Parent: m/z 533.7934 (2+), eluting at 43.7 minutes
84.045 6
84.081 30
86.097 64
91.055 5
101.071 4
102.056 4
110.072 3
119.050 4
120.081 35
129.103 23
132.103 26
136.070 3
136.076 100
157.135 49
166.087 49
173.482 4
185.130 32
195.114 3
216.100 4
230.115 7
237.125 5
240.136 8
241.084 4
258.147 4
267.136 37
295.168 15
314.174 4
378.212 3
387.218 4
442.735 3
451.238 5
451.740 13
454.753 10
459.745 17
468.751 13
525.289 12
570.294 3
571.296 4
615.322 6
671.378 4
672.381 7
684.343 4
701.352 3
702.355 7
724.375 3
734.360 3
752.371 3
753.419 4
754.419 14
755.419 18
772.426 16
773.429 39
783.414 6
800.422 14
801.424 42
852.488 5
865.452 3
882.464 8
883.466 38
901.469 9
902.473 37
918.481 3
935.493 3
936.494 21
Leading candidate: ALEKTQTYL
Confidence: 99%
Also possible: none
Modified residues: none; Calculated monoisotopic mass: 1065.5706 Da; Backbone bonds with an ion: 5 of 8; Protein: BBSome complex assembly protein BBS10 (BBS10, Q8TAM1); Protein positions: 479-487; Organism: Homo sapiens
Marked peaks: Imm-E-H2O (84.045), Imm-K-NH3 (84.081), Imm-L/I (86.097), Imm-Q (101.071), Imm-E (102.056), y1 (132.103), Imm-Y (136.076), a2 (157.135), b2 (185.130), y2 (295.168), b3 (314.174), precursor-NH3++ (525.289), b6 (671.378), y6 (753.419), b7-H2O (754.419), b7 (772.426), y7 (882.464), b8 (935.493)

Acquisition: Organism(s): Homo sapiens. Sample conditions: run type: fraction series; strain: SK-N-MC expressing HLA-A*02:01; material: cells; health: Ewing sarcoma; treatment: interferon gamma; dose: 100 IU/mL; time: 24 h; extract: HLA class I peptides (bb7.2 immunoprecipitation); fraction: 6. The peptides were measured without protease digestion. Mass spectrometer Orbitrap Fusion, fragmentation HCD.